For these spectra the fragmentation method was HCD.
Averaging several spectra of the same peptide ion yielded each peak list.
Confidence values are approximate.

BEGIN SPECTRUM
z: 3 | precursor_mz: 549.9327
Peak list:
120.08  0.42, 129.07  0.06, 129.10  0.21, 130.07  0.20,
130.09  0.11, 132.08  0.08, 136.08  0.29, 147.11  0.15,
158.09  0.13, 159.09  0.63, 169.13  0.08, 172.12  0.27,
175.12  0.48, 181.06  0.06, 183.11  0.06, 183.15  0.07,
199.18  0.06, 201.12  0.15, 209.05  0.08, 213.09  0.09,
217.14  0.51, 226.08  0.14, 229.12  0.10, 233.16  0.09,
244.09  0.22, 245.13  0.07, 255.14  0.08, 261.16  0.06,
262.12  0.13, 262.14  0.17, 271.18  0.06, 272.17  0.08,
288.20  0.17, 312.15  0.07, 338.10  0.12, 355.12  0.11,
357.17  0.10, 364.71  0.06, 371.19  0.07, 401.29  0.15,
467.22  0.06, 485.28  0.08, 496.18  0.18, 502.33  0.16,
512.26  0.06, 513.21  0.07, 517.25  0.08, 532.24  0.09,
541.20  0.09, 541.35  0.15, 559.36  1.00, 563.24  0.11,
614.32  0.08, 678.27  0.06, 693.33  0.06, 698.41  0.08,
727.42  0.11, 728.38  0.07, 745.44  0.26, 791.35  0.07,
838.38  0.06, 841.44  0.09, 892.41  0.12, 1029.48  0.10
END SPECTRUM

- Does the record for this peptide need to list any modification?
  No, there is none to report.

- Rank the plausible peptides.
    MLFNIHTLDWDDK [almost certain, 99%]

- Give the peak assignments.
  imm F (120.08); y_1-H2O (129.10); y_1-NH3 (130.09); y_1 (147.11); imm W (159.09); a_2 (217.14); b_2 (245.13); y_2 (262.14); internal-HTLD (467.22); internal-FNIH (512.26); y_4 (563.24); y_5 (678.27); y_11-H2O^2+ (693.33); y_6 (791.35); y_7 (892.41); y_8 (1029.48)

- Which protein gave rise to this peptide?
  Glycerol kinase (glpK, P0A6F3), residues 191 to 203.

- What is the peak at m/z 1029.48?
  The ion at m/z 1029.48 is y_8, corresponding to the last 8 residues (HTLDWDDK), charge 1+.